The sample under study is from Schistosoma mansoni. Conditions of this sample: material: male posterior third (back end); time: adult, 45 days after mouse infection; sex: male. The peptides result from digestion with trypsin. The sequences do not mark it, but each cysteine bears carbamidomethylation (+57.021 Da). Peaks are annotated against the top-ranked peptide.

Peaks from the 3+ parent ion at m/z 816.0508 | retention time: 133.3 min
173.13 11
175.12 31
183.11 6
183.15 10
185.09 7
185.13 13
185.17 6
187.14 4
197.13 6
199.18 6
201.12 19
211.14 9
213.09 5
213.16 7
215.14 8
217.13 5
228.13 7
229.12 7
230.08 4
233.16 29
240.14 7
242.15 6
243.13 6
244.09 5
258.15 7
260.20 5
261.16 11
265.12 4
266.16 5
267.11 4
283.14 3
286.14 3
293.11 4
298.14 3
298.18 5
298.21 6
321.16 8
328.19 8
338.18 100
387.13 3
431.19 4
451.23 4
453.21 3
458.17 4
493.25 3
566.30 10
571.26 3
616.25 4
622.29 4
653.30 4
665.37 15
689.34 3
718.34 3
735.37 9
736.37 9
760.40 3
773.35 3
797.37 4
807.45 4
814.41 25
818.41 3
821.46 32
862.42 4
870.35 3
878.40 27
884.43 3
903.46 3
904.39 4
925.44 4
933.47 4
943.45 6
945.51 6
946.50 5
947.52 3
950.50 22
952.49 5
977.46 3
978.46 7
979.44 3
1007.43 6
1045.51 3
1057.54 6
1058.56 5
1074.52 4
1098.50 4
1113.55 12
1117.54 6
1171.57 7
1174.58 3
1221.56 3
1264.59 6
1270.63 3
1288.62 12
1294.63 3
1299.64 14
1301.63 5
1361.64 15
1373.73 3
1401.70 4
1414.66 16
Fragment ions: y1 (175.12), a2 (233.16), b2 (261.16), EGV internal (286.14), y2-NH3 (321.16), VID internal (328.19), y2 (338.18), y3 (453.21), y4 (566.30), b5 (653.30), y5 (665.37), y7 (821.46), b7 (904.39), y8-NH3 (933.47), y8 (950.50), y9 (1113.55), y10 (1299.64), y11 (1414.66)
Top hit: LFNDYNHKDWYEGVVIDYR [confident, 99%]
Chemical formula: C114H156N28O33
Calculated monoisotopic mass: 2445.1390 Da
Precursor mass error: -3.4 ppm
Share of listed intensity explained: 40%
Bonds covered: 13 of 18
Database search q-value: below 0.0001
Neutral mass: 2445.131 Da
Residues the ladder does not order: L1-F2, N3-Y5, N6-H7, G13-V14